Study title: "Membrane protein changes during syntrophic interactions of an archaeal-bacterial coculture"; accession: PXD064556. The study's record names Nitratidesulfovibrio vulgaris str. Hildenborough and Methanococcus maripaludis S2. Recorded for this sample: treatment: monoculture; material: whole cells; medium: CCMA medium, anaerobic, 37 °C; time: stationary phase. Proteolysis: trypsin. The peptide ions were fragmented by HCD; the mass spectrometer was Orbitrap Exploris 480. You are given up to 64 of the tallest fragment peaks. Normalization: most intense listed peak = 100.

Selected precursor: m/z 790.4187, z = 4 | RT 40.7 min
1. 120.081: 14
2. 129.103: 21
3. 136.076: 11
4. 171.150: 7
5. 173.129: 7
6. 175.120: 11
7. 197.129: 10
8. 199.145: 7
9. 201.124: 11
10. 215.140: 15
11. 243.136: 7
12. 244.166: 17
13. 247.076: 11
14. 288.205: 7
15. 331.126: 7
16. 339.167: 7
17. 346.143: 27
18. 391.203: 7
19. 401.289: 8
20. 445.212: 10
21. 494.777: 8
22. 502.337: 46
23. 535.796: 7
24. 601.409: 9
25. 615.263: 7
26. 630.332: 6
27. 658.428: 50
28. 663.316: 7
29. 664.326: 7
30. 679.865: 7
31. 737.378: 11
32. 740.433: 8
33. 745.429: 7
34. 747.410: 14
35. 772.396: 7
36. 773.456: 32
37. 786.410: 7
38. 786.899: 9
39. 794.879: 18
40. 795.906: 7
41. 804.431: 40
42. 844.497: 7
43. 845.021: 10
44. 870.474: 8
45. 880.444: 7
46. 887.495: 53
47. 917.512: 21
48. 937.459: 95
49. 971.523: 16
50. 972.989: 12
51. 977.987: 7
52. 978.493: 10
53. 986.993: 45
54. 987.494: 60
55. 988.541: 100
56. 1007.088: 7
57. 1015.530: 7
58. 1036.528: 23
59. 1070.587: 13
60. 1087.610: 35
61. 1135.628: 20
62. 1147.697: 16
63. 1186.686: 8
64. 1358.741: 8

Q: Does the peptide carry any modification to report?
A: No, none to report.

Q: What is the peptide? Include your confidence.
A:
1) STLGPKGMDKMLVDDLGDVVVTNDGVTILR (prob. 0.99)

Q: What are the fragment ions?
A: 988.541: y9, 937.459: b18 2+, 987.494: b19 2+ isotope, 887.495: y8, 658.428: y6, 502.337: y4, 986.993: b19 2+, 1087.610: y10, 773.456: y7, 1036.528: b20 2+, 971.523: y9-NH3, 215.140: int. TL, 1070.587: y10-NH3, 201.124: int. VT, 247.076: int. MD, 175.120: y1, 737.378: b14 2+, 197.129: int. TL-H2O, 978.493: b19-H2O 2+ isotope, 601.409: y5, 494.777: y9 2+, 870.474: y8-NH3, 401.289: y3, 1186.686: y11, 288.205: y2, 331.126: int. TND, 171.150: int. VV-CO, 679.865: b13 2+, 1015.530: b10, 173.129: int. VT-CO, 535.796: y10-NH3 2+, 199.145: int. VV, 977.987: b19-H2O 2+, 630.332: b12 2+

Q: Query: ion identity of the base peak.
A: You are looking at y9 at m/z 988.541, which corresponds to the last 9 residues (TNDGVTILR), charge 1+.

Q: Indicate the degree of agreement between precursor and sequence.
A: Against the calculated m/z of 790.4163, the error is +3.0 ppm.

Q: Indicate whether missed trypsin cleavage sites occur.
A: It contains 2, located after K6 and K10.

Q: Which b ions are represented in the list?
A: b10, b12, b13, b14, b18, b19 and b20.